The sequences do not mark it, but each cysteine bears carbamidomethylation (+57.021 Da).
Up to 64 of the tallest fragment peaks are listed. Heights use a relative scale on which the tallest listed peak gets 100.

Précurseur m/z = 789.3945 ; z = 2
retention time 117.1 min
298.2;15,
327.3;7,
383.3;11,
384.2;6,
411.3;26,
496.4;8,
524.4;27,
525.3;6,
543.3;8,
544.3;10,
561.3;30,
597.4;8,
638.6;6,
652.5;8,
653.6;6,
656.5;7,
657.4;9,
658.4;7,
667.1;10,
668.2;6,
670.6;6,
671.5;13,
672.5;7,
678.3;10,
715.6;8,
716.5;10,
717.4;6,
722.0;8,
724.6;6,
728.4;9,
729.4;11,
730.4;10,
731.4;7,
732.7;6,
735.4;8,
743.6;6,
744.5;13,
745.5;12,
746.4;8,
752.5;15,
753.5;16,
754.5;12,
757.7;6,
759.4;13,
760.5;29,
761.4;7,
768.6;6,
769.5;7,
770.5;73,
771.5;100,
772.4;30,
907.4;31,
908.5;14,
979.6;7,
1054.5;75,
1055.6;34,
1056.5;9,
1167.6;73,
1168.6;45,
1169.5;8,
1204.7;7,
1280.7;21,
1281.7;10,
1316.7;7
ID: SPLIIFNDCE(me)LDK
Estimated probability: 0.60
Not ruled out: SPLIIFND(me)CELDK (0.15); SPLIIFNDCELD(me)K (0.10)
Too few site-determining ions to place the modification firmly.
Organism: Homo sapiens | Measured neutral mass: 1576.774 Da
Ions assigned for the leading candidate:
298.2: b(3)
383.3: a(4)
411.3: b(4)
496.4: a(5)
524.4: b(5)
525.3: b(5) iso1
671.5: b(6)
672.5: b(6) iso1
678.3: y(5)
768.6: b(7)-NH3
907.4: y(7)
908.5: y(7) iso1
1054.5: y(8)
1055.6: y(8) iso1
1167.6: y(9)
1168.6: y(9) iso1
1280.7: y(10)
1281.7: y(10) iso1
1316.7: b(11)

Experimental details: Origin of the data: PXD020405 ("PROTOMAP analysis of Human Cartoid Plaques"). Organism: Homo sapiens. 100 µg protein extract separated on 10% SDS-PAGE; each lane cut into 22 bands, in-gel trypsin digestion; label-free LC-MS/MS on LTQ or LTQ Orbitrap Velos. Conditions of this sample: material: carotid atherosclerotic plaque tissue; clinical group: carotid atherosclerosis; method: SDS-PAGE in-gel tryptic digest, label-free LC-MS/MS; fraction: gel band 5. Proteins were subjected to digestion with trypsin. How were the ions fragmented? By CID. Fragment tolerance: 0.5 m/z.